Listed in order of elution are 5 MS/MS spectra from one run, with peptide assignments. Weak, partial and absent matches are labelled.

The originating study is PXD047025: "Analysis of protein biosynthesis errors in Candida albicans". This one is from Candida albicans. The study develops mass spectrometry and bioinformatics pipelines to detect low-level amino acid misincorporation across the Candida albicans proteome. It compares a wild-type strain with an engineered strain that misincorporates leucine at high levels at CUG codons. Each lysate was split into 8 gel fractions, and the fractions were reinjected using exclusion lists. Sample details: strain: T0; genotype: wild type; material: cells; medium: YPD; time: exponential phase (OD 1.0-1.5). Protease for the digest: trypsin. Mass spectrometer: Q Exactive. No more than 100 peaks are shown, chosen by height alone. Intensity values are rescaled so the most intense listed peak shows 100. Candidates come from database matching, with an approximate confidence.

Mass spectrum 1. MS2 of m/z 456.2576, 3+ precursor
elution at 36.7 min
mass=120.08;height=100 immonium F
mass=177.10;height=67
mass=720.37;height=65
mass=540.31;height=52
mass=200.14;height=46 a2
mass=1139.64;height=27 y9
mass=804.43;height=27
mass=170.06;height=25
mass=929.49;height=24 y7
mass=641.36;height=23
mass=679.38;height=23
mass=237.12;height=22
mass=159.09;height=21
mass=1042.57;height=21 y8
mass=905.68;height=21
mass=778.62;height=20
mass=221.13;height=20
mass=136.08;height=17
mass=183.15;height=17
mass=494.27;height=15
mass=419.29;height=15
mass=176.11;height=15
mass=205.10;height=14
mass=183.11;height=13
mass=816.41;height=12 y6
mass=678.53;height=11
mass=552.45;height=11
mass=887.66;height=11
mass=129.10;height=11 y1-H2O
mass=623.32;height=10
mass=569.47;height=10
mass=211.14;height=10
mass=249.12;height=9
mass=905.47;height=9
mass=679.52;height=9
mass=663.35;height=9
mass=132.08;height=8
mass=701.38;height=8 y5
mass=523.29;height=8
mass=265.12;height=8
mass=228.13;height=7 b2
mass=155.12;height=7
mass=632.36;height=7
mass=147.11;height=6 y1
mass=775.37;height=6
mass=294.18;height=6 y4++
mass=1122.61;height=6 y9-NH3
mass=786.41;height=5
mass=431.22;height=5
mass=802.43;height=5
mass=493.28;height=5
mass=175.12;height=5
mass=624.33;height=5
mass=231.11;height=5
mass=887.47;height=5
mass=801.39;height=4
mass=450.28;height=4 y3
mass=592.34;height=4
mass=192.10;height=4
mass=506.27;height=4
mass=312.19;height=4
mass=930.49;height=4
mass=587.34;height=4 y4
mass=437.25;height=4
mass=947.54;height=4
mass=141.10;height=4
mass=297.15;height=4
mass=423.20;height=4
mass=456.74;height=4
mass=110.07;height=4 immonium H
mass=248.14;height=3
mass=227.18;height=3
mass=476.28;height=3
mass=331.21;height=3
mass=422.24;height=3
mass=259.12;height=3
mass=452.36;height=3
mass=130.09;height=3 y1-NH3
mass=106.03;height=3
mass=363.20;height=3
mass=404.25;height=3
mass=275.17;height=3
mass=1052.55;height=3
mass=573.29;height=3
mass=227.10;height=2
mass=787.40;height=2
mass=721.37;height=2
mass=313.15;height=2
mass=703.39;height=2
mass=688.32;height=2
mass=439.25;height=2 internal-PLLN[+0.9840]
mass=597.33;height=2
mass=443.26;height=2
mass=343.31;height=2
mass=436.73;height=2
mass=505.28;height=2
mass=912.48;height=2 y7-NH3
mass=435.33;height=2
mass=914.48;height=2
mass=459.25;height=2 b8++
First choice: NLPLLN[+0.9840]NHFRK
Confidence: strong, 90%
Not ruled out: NLPLLNN[+0.9840]HFRK (very weak, 5%)
Positional isomers that this scan does not fully resolve.
Mods: deamidation on N6; Bonds covered: 8 of 10; Protein's organism: Candida albicans

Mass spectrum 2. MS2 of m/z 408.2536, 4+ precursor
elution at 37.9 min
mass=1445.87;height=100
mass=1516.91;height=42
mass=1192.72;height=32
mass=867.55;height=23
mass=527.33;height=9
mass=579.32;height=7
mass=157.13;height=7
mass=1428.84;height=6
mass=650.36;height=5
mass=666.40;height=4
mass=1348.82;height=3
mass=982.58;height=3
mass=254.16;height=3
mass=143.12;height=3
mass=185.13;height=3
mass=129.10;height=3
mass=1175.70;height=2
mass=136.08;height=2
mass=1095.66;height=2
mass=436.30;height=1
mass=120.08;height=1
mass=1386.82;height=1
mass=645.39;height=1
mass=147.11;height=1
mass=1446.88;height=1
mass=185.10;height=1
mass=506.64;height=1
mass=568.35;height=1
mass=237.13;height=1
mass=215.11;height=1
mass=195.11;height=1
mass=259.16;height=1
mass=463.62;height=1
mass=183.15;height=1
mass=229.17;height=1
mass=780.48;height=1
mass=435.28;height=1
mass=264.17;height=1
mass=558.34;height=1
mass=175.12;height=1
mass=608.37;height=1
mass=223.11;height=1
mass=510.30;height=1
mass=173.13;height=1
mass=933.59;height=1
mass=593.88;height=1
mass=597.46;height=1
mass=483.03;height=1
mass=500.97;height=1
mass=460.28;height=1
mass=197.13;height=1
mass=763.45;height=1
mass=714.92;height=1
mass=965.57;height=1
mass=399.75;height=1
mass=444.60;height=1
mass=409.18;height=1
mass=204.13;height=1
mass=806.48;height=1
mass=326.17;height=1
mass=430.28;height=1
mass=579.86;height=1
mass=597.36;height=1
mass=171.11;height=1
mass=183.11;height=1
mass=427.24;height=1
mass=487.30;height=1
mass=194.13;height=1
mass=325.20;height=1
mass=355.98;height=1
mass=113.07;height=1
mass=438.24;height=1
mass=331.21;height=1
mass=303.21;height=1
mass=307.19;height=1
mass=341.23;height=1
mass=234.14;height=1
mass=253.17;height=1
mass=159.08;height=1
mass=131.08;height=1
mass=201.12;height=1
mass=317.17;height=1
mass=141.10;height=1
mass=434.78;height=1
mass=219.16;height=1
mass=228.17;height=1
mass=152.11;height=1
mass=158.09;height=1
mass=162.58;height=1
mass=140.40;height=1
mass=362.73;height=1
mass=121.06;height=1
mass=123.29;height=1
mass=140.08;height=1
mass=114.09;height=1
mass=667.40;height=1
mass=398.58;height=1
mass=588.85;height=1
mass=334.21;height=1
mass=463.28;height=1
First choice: no confident match

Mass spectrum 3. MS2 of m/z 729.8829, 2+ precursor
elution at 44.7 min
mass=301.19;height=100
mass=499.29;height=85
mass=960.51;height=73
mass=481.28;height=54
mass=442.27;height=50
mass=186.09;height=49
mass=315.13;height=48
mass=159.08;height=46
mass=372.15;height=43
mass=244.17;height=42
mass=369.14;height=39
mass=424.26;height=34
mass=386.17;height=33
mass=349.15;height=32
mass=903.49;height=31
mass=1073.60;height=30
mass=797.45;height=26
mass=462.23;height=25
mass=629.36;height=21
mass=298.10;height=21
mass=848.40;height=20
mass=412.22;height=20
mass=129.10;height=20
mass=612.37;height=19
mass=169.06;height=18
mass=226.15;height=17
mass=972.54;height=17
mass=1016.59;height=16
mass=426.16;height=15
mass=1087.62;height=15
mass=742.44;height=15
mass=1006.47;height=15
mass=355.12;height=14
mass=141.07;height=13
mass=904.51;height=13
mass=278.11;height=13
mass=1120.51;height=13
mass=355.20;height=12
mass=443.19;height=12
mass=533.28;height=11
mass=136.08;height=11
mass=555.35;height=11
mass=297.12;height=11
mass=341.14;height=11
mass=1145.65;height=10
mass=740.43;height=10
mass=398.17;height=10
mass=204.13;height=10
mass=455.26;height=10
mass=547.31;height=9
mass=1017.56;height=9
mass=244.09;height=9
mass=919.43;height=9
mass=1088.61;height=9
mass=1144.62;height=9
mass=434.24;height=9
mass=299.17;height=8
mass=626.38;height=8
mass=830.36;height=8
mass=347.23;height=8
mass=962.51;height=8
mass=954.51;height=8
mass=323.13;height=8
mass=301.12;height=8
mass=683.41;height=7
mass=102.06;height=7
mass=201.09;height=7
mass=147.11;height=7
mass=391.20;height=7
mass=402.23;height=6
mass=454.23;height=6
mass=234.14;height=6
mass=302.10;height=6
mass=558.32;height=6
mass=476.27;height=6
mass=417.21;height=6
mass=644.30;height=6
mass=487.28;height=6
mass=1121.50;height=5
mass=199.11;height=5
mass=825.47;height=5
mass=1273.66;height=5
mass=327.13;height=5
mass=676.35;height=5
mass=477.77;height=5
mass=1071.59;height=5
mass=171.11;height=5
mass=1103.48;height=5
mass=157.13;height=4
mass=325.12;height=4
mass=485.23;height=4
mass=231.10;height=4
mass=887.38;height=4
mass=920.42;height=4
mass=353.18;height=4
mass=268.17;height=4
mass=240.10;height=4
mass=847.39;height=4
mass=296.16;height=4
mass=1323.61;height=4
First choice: no confident match

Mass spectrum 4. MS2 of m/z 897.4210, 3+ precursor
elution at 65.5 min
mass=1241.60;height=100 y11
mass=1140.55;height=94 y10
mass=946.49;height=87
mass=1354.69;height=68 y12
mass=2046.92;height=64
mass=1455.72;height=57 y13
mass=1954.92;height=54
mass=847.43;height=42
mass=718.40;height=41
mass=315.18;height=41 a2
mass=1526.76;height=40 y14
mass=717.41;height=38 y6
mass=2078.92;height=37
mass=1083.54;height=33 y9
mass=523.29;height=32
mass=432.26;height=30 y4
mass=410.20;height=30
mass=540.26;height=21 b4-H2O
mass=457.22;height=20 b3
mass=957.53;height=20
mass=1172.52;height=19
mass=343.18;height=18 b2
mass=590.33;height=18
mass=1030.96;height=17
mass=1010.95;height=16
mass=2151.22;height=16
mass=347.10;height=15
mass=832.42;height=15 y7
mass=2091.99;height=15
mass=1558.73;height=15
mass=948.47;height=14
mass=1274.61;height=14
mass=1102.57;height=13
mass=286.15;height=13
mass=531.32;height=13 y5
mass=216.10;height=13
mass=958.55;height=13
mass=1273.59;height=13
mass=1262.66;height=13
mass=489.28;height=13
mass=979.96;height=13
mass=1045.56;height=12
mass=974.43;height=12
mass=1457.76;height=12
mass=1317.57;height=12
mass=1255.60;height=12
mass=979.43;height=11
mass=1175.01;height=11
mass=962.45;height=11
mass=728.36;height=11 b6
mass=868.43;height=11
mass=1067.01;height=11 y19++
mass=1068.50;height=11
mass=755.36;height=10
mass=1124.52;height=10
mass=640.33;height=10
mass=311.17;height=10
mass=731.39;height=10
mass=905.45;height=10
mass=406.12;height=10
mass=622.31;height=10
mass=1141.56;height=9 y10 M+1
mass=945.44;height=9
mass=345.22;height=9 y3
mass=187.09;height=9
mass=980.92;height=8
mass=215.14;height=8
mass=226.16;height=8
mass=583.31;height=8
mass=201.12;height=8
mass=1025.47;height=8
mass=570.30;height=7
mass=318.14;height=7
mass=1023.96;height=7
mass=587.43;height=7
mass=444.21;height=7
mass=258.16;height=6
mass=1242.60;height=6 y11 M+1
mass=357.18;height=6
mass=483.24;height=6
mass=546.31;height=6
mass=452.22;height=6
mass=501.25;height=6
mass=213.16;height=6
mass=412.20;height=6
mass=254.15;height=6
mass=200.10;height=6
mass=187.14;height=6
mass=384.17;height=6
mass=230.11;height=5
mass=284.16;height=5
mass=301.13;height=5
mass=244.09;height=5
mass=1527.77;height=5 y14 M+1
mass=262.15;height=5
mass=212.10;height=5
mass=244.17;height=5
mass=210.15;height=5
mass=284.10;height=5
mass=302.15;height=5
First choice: [+57.0215]-VWNTIGEC[+57.0215]M[+15.9949]ATLTGHNDWVSAVR
Confidence: weak, 45%
Not ruled out: VWNTIGE[+57.0215]C[+57.0215]M[+15.9949]ATLTGHNDWVSAVR (very weak, 25%)
Positional isomers that this scan does not fully resolve.

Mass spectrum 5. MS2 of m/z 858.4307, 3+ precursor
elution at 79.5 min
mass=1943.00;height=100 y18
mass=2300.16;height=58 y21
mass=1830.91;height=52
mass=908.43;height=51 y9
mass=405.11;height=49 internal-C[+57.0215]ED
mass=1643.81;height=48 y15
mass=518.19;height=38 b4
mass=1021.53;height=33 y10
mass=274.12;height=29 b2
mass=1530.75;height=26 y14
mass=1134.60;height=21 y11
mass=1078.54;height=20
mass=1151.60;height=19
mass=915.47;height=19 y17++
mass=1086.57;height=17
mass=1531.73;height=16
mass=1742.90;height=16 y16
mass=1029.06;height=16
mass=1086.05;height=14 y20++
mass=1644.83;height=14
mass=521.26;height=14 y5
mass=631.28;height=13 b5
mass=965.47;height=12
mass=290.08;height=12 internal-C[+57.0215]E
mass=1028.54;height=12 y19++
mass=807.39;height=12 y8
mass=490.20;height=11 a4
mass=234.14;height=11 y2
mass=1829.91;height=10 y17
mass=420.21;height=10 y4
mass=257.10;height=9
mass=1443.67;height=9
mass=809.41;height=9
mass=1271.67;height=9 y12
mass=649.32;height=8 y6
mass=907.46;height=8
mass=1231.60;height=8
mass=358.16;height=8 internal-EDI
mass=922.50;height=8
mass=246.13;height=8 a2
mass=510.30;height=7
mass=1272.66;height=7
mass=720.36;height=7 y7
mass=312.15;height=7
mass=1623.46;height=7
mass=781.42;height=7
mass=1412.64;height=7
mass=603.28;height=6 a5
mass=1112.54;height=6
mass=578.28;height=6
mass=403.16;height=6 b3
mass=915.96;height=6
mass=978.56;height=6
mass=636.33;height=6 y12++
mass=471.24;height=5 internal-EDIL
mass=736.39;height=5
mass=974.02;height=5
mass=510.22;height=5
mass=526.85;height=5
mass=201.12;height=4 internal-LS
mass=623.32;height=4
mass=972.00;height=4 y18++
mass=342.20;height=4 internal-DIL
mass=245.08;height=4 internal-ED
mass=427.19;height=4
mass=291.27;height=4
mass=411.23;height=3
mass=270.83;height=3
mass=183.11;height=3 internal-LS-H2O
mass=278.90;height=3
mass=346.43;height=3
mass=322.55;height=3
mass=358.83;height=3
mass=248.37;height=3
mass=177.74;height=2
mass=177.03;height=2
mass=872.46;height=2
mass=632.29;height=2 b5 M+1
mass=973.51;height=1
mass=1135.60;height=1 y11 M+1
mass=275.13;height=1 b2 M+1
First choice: IC[+57.0215]EDILSVLSD[+57.0215]HLITSAQTGESK
Confidence: moderate, 70%